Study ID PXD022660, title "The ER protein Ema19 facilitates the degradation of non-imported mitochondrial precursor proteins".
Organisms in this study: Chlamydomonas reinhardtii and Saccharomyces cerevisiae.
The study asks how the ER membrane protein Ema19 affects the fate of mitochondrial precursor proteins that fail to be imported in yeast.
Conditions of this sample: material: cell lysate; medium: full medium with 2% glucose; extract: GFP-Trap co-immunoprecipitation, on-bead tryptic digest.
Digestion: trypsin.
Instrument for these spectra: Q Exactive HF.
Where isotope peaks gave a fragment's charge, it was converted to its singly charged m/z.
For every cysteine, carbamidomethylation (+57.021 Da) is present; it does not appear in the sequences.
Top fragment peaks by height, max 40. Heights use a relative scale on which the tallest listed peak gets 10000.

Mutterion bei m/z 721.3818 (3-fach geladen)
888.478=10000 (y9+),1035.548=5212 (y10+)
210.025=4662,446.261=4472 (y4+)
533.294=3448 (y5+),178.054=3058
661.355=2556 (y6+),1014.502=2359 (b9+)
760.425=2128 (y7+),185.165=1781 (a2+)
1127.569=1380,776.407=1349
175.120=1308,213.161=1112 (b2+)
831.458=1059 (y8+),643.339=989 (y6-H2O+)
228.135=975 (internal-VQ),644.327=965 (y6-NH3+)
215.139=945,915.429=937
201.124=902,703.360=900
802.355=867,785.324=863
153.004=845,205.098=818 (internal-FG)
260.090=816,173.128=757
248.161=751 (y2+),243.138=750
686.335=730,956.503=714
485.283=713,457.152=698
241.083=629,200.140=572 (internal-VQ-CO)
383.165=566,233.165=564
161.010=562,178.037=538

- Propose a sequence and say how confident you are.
  VLKEQCQGALFGAVQSPTTK (prob. 99%)